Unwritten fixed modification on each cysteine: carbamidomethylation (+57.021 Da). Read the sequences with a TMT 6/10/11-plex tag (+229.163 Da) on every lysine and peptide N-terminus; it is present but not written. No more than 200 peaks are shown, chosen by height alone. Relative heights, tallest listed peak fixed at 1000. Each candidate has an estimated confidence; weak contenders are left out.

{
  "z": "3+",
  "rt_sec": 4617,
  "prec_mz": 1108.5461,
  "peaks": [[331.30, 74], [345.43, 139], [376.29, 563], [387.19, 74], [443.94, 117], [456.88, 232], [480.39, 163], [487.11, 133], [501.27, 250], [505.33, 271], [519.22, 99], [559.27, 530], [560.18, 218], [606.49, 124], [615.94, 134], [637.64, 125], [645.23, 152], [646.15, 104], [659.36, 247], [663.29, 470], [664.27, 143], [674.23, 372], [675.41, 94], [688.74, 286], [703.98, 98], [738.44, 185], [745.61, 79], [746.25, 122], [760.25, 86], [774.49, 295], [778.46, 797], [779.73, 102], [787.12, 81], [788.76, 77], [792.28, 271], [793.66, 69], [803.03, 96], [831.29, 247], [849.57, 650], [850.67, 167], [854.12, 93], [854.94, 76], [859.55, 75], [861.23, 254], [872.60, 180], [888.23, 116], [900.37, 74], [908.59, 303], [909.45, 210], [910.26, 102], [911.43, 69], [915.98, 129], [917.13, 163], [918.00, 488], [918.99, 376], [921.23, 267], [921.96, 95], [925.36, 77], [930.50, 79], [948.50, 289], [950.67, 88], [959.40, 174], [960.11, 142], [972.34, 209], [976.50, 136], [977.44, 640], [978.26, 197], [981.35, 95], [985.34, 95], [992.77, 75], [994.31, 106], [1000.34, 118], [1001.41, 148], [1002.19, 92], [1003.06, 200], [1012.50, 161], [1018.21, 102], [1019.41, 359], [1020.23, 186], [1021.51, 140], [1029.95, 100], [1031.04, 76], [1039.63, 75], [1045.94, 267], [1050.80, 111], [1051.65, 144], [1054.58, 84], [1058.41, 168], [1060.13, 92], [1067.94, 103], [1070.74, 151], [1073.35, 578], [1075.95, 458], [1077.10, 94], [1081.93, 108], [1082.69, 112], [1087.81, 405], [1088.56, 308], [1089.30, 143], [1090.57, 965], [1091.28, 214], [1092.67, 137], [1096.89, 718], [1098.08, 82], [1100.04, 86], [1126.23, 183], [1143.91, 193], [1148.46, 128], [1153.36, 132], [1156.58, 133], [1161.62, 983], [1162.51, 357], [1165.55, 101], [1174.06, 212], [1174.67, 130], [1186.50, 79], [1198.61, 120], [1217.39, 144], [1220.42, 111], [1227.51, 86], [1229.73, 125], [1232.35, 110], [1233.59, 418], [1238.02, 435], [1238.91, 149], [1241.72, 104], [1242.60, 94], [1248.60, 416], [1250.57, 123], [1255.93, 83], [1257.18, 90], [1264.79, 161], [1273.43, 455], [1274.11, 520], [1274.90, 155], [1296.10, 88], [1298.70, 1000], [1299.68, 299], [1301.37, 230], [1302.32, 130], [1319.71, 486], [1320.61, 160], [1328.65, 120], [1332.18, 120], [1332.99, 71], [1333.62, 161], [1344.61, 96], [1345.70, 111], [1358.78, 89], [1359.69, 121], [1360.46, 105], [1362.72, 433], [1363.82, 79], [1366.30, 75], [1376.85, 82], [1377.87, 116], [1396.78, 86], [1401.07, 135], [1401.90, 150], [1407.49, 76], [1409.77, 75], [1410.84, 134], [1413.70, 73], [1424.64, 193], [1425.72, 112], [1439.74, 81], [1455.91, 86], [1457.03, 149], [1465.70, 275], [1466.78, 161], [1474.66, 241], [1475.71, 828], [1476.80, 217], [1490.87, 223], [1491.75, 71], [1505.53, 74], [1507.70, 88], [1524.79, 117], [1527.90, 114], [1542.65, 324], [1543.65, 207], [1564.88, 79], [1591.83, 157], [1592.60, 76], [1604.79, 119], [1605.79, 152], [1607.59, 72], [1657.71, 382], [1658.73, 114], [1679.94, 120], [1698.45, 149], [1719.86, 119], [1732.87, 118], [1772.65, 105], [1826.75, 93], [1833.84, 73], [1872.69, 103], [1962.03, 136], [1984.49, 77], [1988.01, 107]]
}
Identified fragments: 1161.62 = b11+ | 1090.57 = b10+ | 1475.71 = b15+ | 778.46 = y5+ | 849.57 = y6+ | 977.44 = y7+ | 376.29 = y1+ | 1274.11 = b24++ | 1319.71 = b13+ | 663.29 = y4+ | 1238.02 = b23++ | 1362.72 = y10+ | 1233.59 = y9+ | 1248.60 = b12+ | 1019.41 = b9+ | 1162.51 = b11+ isotope | 1088.56 = y8-NH3+ | 908.59 = b18-H2O++ | 774.49 = b6+ | 948.50 = b8+ | 505.33 = y2+ | 659.36 = b5+ | 1474.66 = b28++ | 1490.87 = y11+ | 1476.80 = b15+ isotope | 1174.06 = b22++ | 1003.06 = y16++ | 978.26 = y7+ isotope | 1020.23 = b9+ isotope | 738.44 = b15++ | 850.67 = y6+ isotope | 1320.61 = b13+ isotope | 1591.83 = y12+ | 664.27 = y4+ isotope | 1962.03 = b19+ | 1153.36 = y20++ | 606.49 = y3+ | 1359.69 = b26++ | 1719.86 = y13+ | 1604.79 = b16+ | 1732.87 = b17+ | 1345.70 = y10-NH3+ | 1232.35 = y22++ | 803.03 = b16++ | 1363.82 = y10+ isotope | 930.50 = b8-H2O+ | 331.30 = b1+ | 1833.84 = b18+ | 1491.75 = y11+ isotope
Putative peptide: TAGTVDSSAAASAGVEQTQEQQQADGTEK (very high)
PTMs: only the fixed ones
Monoisotopic mass: 3322.6166 Da
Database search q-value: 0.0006
Protein's organism: Paratrimastix pyriformis
Neutral mass: 3322.616 Da
Order not shown by the fragments: A2-V5, G14-V15

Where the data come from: The analysed material came from Paratrimastix pyriformis. Experimental condition: material: cells; tmt channels: differential centrifugation subcellular fractions (LOPIT). Digested with trypsin. Instrument: Orbitrap Fusion (fragmentation by CID). MS2 resolution: low (0.5 m/z tolerance).